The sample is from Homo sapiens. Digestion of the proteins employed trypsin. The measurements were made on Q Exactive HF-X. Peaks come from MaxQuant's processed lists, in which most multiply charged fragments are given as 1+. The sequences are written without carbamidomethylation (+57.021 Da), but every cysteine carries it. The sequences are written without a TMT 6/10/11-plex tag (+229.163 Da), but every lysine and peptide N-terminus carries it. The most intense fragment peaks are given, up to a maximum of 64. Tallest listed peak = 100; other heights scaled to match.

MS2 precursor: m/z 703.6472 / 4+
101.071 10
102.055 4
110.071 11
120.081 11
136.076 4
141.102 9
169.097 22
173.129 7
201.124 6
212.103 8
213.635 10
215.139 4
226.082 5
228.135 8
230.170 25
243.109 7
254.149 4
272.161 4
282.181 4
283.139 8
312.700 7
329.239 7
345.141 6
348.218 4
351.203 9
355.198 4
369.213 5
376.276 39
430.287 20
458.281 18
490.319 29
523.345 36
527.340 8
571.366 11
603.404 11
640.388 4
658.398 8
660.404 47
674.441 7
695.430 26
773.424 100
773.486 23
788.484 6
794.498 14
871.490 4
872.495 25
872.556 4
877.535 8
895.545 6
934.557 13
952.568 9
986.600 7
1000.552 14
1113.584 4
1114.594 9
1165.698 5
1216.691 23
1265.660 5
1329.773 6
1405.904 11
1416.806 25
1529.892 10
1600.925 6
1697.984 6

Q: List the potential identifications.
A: VELSDVQNPAISITENVLHFK
Posterior probability: 99%

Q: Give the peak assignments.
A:
y1 +K	376.276
y2 +F	523.345
y3 +H	660.404
y4 +L	773.486
y5 +V	872.556
y6 +N	986.600
y8 +TE	1216.691
y9 +I	1329.773
y10 +S	1416.806
y11 +I	1529.892
y12 +A	1600.925
y13 +P	1697.984
b1 +V	329.239
b2 +E	458.281
b3 +L	571.366
b4 +S	658.398
b5 +D	773.424
b6 +V	872.495
b7 +Q	1000.552
b8 +N	1114.594
b4-H2O	640.388
b10-NH3	1265.660
a2	430.287
int PA-CO	141.102
int PA	169.097
int LS-CO	173.129
int LS	201.124
int NP	212.103
int IT	215.139
int VQ	228.135
int QN	243.109
int AIS-H2O	254.149
int AIS	272.161
int PAI	282.181
int NPA	283.139
int TEN	345.141
int PAIS	369.213
immonium Q	101.071
immonium E	102.055
immonium H	110.071
immonium F	120.081
whole tag	230.170